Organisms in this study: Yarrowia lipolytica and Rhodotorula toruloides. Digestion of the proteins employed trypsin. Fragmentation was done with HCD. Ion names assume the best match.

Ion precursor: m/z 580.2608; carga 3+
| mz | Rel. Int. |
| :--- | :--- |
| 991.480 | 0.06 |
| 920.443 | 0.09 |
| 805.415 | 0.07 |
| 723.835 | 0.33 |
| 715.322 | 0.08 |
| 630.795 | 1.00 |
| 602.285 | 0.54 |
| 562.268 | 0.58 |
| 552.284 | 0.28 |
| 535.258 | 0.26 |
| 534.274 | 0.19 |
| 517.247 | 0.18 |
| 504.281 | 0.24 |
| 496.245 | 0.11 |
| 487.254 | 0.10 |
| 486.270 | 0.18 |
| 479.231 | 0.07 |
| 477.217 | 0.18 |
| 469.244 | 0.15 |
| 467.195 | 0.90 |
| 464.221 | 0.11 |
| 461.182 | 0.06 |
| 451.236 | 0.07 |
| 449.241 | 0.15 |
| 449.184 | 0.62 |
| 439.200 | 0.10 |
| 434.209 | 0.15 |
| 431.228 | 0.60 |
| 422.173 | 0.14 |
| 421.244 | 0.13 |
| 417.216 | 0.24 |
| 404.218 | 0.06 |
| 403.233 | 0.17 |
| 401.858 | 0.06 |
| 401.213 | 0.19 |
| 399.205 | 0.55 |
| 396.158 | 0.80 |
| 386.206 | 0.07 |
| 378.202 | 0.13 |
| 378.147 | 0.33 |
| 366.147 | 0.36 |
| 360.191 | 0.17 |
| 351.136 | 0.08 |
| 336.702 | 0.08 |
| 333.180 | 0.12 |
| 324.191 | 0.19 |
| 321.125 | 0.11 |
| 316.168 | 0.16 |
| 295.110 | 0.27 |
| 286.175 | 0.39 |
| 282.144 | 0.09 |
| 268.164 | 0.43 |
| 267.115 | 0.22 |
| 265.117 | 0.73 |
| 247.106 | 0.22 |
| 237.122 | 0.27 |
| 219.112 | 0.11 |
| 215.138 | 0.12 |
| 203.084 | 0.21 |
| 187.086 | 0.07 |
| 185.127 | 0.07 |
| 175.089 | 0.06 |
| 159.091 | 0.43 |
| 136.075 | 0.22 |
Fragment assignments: [(630.795, "y(11)++"), (265.117, "a(2)"), (602.285, "y(10)++"), (159.091, "imm(W)"), (723.835, "y(12)++"), (136.075, "imm(Y)"), (401.213, "y(3)"), (496.245, "y(8)++"), (920.443, "y(7)"), (715.322, "y(12)-NH3++"), (805.415, "y(6)"), (991.480, "y(8)"), (461.182, "b(3)-H2O")]
Proposed peptide: EYWGPDADEFKPER, 99%
Mods: none; Elemental formula: C79H107N19O26; Calculated monoisotopic mass: 1737.7635 Da; Mass error: -1.7 ppm; Cleavages seen: 7 of 13; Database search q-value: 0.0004; Residues whose order the peaks leave open: E1-Y2, P5-D6, E9-K11, P12-R14